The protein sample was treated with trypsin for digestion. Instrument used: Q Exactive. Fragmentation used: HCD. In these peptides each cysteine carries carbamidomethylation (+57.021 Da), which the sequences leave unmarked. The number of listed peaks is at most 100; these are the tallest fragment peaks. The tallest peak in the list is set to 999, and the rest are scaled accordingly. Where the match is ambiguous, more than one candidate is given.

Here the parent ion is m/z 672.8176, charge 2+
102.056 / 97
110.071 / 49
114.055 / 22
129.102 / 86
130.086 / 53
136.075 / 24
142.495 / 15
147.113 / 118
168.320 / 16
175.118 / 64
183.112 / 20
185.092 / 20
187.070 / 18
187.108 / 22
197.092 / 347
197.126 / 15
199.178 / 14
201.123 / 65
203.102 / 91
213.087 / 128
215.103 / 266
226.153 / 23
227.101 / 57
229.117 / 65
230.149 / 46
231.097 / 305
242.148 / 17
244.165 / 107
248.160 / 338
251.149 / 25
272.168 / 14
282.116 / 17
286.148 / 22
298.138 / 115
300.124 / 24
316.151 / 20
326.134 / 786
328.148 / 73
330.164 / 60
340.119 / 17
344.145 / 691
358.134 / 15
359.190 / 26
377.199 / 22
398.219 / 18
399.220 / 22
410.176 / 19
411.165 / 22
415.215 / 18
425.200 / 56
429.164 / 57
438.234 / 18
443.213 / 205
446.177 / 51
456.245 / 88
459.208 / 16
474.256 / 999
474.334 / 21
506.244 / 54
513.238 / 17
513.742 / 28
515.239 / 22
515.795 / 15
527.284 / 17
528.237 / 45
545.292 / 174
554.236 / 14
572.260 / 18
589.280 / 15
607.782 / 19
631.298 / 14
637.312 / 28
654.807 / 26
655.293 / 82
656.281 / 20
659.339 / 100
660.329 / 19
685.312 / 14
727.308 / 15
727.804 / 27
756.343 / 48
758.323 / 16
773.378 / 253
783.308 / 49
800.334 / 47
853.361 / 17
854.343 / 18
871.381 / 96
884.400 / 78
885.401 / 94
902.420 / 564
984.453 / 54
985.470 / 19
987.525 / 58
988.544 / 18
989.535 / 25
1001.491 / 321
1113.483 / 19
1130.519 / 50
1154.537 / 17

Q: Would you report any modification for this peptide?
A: Yes. Modification(s): acetylation on the N-terminus.

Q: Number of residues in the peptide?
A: 12 residues.

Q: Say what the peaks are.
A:
147.113 → y1
248.160 → y2
377.199 → y3
474.256 → y4
545.292 → y5
659.339 → y6
773.378 → y7
902.420 → y8
1001.491 → y9
114.055 → b1
215.103 → b2
344.145 → b3
443.213 → b4
572.260 → b5
800.334 → b7
871.381 → b8
129.102 → y1-H2O
130.086 → y1-NH3
230.149 → y2-H2O
359.190 → y3-H2O
456.245 → y4-H2O
527.284 → y5-H2O
885.401 → y8-NH3
984.453 → y9-NH3
607.782 → y11-NH3(2+)
197.092 → b2-H2O
326.134 → b3-H2O
425.200 → b4-H2O
783.308 → b7-NH3
853.361 → b8-H2O
187.108 → a2
316.151 → a3
415.215 → a4
201.123 → int(EV-CO)
203.102 → int(TE-CO)
213.087 → int(TE-H2O)
227.101 → int(PE)
229.117 → int(EV)
231.097 → int(TE)
298.138 → int(APE)
328.148 → int(PET)
330.164 → int(TEV)
358.134 → int(ENN)
459.208 → int(TEVE)
102.056 → imm. E

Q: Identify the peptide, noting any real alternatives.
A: [Acetyl]-ATEVENNAPETK (confidence 0.99)

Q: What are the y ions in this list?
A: y1, y2, y3, y4, y5, y6, y7, y8 and y9.

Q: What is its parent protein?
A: Failed axon connections (PSYICH_LOCUS10171, A0A9P0D4A9), residues 2 to 13.

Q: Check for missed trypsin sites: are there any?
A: No missed sites.